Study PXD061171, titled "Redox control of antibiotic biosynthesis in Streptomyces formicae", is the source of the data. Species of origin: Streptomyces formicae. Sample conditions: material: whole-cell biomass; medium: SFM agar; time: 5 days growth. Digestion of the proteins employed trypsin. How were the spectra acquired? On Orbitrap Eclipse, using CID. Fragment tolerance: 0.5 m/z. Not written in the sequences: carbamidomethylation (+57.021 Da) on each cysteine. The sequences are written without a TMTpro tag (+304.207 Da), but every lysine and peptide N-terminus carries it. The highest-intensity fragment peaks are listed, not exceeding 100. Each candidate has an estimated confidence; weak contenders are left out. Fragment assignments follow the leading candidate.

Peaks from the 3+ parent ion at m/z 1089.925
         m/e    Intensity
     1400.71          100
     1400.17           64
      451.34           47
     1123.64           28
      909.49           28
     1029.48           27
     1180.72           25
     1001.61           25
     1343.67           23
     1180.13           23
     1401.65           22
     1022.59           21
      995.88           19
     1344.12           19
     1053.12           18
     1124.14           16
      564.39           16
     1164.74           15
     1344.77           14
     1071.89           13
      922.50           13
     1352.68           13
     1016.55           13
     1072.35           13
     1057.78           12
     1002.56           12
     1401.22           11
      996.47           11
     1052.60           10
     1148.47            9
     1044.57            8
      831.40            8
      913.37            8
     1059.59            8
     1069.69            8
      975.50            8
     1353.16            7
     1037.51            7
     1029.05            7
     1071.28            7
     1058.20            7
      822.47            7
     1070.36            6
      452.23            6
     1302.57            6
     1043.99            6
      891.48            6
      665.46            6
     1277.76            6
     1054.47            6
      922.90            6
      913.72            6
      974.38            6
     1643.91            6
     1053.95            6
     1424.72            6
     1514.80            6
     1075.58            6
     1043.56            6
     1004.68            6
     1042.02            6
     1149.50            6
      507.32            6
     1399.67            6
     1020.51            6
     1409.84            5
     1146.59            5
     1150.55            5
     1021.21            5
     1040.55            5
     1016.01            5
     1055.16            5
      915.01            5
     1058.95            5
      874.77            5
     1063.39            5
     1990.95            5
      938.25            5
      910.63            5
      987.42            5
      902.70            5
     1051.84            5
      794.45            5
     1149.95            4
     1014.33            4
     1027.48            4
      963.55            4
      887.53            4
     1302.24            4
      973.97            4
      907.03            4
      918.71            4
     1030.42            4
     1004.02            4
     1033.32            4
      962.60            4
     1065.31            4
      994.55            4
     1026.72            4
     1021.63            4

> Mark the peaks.
y1 +K = 451.34; y2 +I = 564.39; y3 +T = 665.46; y4 +E = 794.45; y5 +D = 909.49; y6 +I = 1022.59; y8 +AA = 1164.74; y9 +L = 1277.76; b2 +TT = 507.32; b5 +PQV = 831.40; b7 +AV = 1001.61; b11 = 1400.71; b12 +N = 1514.80; b13 +E = 1643.91; b13^2 = 822.47; b15^2 +EA = 922.50; b16 +F = 1990.95; b16^2 = 995.88; b17^2 +L = 1052.60; b19^2 +AA = 1123.64; b20^2 +I = 1180.13; b22^2 +DE = 1302.24; b23^2 +T = 1352.68; y5-18 = 891.48; y6-18 = 1004.68; y7-18 = 1075.58; y8-18 = 1146.59; b15-18^2 = 913.37; b17-18^2 = 1043.56; b24-18^2 = 1400.17; b10 or b23-18^2 = 1343.67; y1 isotope = 452.23; y5 isotope = 910.63; b7 isotope = 1002.56

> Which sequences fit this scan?
* TTPQVAVNDIGNEEAFLAAIDETIK, 99%

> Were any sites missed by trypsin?
None were missed.

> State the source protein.
Small ribosomal subunit protein bS1 (KY5_1952c, A0A291Q595), residues 10 to 34 (shared; other genes: 1).

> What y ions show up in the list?
y1, y2, y3, y4, y5, y6, y8 and y9.

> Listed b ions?
b2, b5, b7, b11, b12, b13, b15, b16, b17, b19, b20, b22 and b23.